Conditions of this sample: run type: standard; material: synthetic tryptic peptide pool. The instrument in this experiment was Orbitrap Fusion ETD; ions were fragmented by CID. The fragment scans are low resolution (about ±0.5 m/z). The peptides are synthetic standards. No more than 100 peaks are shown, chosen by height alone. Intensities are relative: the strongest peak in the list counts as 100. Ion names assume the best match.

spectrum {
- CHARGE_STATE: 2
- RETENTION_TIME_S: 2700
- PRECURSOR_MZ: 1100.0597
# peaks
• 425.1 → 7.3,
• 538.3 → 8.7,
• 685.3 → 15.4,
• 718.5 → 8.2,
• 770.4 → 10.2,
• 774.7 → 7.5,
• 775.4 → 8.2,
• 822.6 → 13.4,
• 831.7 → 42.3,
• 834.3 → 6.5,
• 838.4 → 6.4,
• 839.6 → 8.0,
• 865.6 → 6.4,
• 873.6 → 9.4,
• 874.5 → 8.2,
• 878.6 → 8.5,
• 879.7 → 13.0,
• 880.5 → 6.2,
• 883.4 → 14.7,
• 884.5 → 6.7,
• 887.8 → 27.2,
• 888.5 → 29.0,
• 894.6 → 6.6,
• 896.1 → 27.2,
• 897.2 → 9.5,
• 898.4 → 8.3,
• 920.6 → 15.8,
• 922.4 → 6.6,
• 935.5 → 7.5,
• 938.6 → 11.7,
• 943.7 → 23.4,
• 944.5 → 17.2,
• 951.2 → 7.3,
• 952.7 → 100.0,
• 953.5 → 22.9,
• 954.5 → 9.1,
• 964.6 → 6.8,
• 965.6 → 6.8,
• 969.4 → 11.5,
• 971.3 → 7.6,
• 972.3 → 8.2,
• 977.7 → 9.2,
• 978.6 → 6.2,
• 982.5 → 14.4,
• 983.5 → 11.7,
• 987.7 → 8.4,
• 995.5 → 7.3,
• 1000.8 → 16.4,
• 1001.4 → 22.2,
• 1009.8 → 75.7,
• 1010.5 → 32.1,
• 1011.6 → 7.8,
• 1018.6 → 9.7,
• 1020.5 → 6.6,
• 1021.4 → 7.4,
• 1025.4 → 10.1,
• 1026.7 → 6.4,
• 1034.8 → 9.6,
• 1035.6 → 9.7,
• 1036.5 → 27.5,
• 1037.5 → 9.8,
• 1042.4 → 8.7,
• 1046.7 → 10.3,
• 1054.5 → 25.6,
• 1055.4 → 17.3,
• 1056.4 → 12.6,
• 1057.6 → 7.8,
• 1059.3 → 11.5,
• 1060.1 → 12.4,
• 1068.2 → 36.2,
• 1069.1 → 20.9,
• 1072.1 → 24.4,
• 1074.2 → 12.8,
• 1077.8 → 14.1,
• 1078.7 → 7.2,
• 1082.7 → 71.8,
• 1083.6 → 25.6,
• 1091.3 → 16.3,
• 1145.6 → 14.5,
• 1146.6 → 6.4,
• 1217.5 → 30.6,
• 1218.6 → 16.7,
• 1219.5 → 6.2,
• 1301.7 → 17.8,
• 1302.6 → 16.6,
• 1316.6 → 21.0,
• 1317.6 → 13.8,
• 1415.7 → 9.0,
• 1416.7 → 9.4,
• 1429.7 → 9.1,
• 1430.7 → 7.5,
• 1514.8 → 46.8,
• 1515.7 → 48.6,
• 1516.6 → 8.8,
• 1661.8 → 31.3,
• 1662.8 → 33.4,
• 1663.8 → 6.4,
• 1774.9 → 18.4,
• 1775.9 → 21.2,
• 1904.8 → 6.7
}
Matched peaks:
425.1 → y3 +ENY
538.3 → y4 +L
685.3 → y5 +M[Oxidation]
1054.5 → y8 +RNV
1217.5 → y9 +Y
1316.6 → y10 +V
1429.7 → y11 +I
770.4 → b7
883.4 → b8 +I
982.5 → b9 +V
1145.6 → b10 +Y
1301.7 → b11 +R
1415.7 → b12 +N
1514.8 → b13 +V
1661.8 → b14 +M[Oxidation]
831.7 → b14 2+
1774.9 → b15 +L
952.7 → b16 2+ +E
1009.8 → b17 2+ +N
1036.5 → y8-H2O
834.3 → y13-H2O 2+
964.6 → b9-H2O
1091.3 → p-H2O 2+
884.5 → b8 13C
1037.5 → y8-H2O 13C
1055.4 → y8 13C
1146.6 → b10 13C
1218.6 → y9 13C
1302.6 → b11 13C
1317.6 → y10 13C
1416.7 → b12 13C
1430.7 → y11 13C
1515.7 → b13 13C
1662.8 → b14 13C
1775.9 → b15 13C
Peptide call: LLDTAQQIVYRNVM[Oxidation]LENY
How sure: 0.99
Could also be: -
Molecular formula: C97H155N25O31S | Calculated mass: 2198.1042 Da | Mass error: +0.3 ppm | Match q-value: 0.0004 | Neutral mass: 2198.105 Da